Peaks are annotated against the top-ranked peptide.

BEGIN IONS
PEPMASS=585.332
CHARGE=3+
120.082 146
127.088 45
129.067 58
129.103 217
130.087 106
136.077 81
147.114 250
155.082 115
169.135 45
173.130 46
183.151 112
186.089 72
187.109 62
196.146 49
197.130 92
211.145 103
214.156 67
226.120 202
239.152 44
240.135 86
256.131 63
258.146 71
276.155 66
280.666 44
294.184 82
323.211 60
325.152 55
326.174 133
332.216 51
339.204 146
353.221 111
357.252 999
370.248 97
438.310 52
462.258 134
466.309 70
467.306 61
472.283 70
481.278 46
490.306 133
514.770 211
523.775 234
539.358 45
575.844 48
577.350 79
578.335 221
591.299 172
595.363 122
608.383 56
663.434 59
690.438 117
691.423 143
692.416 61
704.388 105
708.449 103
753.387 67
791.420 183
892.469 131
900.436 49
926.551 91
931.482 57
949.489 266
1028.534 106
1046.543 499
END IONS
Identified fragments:
- 147.114: y1
- 276.155: y2
- 462.258: y4
- 591.299: y5
- 704.388: y6
- 791.420: y7
- 892.469: y8
- 949.489: y9
- 1046.543: y10
- 523.775: y10 2+
- 370.248: b3
- 467.306: b4
- 595.363: b5
- 708.449: b6
- 129.103: y1-H2O
- 130.087: y1-NH3
- 258.146: y2-H2O
- 931.482: y9-H2O
- 1028.534: y10-H2O
- 514.770: y10-H2O 2+
- 239.152: b2-H2O
- 240.135: b2-NH3
- 120.082: b2-H2O 2+
- 353.221: b3-NH3
- 577.350: b5-H2O
- 578.335: b5-NH3
- 690.438: b6-H2O
- 691.423: b6-NH3
- 127.088: int. PG-CO
- 155.082: int. PG
- 183.151: int. LP-CO
- 187.109: int. SV
- 211.145: int. LP
- 226.120: int. PQ
- 256.131: int. PGT
- 339.204: int. LPQ
Possible peptides:
#1 QKLPQLPGTSIESVEK (very high, 99%)
Mods: none | Calculated monoisotopic mass: 1752.9622 Da | Measured neutral mass: 1752.974 Da | Order not fixed by the main ion series: Q1-L3, S13-V14

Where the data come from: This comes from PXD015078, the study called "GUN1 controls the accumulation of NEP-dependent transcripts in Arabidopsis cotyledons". Taxonomy: Arabidopsis thaliana. Recorded for this sample: strain: Col-0; genotype: wild type; material: seedlings (cotyledons); treatment: lincomycin; time: 6 days after sowing; extract: soluble protein fraction. Proteolysis was carried out with trypsin. For these measurements the instrument was Q Exactive.